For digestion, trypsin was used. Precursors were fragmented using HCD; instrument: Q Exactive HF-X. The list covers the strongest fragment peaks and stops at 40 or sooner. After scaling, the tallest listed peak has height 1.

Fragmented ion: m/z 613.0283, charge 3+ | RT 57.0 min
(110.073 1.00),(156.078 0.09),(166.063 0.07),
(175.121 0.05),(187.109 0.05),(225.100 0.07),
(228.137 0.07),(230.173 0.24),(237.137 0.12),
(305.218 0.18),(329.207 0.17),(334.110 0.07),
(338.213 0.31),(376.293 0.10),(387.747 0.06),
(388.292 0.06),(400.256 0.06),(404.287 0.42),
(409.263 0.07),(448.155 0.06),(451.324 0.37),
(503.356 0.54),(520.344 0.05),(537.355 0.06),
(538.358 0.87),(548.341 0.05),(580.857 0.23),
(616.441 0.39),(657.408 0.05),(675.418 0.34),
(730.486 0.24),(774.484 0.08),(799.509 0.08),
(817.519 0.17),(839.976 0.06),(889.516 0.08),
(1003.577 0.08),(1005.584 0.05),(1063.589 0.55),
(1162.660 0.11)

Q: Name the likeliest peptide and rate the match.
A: [TMTpro]-VVLNSMDVHSK[TMTpro] (confidence 99%)

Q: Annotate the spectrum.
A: 451.32: y1, 538.36: y2, 675.42: y3, 338.21: y3++, 774.48: y4, 387.75: y4++, 889.52: y5, 404.29: b1, 503.36: b2, 616.44: b3, 730.49: b4, 817.52: b5, 1063.59: b7, 1162.66: b8, 520.34: y2-H2O, 657.41: y3-H2O, 329.21: y3-H2O++, 799.51: b5-H2O, 376.29: a1, 225.10: int(HS), 228.14: int(LN), 237.14: int(VH), 334.11: int(SMD), 448.16: int(NSMD), 110.07: immonium H, 305.22: whole tag

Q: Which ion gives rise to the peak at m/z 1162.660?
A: Peak at m/z 1162.660, assigned b8: the first 8 residues (VVLNSMDV), charge 1+.

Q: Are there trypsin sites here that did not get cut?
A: No, none.